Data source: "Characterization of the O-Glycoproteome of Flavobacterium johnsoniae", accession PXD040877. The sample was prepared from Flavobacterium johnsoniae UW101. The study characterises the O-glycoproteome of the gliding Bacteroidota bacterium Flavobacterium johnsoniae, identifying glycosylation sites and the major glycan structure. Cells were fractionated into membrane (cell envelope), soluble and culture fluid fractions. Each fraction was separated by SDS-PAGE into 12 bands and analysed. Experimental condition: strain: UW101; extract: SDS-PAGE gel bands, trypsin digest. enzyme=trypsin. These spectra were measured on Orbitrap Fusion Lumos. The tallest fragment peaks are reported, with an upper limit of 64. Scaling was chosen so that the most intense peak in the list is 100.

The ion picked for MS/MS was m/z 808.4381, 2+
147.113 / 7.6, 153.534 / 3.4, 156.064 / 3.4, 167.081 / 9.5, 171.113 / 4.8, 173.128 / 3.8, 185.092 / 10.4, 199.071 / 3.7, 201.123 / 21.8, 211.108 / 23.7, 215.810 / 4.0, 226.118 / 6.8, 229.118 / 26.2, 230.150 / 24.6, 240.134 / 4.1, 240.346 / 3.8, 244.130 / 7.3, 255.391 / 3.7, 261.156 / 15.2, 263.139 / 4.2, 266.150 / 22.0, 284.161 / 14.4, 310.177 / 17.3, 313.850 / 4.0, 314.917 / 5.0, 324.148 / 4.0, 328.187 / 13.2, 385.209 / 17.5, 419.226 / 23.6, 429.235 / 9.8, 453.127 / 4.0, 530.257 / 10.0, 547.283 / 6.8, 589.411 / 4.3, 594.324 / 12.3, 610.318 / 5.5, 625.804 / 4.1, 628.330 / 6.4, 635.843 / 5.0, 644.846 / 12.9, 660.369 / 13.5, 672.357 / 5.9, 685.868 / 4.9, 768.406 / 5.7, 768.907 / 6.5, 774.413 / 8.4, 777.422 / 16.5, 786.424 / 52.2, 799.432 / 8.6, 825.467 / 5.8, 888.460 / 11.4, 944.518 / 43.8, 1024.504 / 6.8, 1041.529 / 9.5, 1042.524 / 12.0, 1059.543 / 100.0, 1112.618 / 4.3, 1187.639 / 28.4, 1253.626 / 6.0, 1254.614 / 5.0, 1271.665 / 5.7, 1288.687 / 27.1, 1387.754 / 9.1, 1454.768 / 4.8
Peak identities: 1059.543: y10; 944.518: y9; 1187.639: y11; 1288.687: y12; 229.118: b2; 230.150: int. TK; 211.108: b2-H2O; 419.226: y4; 201.123: a2; 310.177: b3-H2O; 261.156: y2; 660.369: y6; 328.187: b3; 644.846: y12++; 594.324: y11++; 1042.524: y10-NH3; 530.257: y5-NH3; 429.235: b4; 1041.529: y10-H2O; 1387.754: y13; 799.432: precursor-H2O++; 774.413: y7; 147.113: y1; 244.130: y2-NH3; 547.283: y5; 672.357: b6; 1271.665: y12-NH3; 635.843: y12-H2O++; 685.868: y13-NH3++; 171.113: int. GL
Best candidate: (+26)-TTVTKDGLNLQGTNK [0.90]
PTMs: an acetaldehyde adduct on the N-terminus
Mass error: +2.4 ppm
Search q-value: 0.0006
Protein: Lipid/polyisoprenoid-binding YceI-like domain-containing protein (Fjoh_1780, A5FJ04)
Taxon: Flavobacterium johnsoniae
Order not shown by the fragments: T1-T2, G7-L8, G12-T13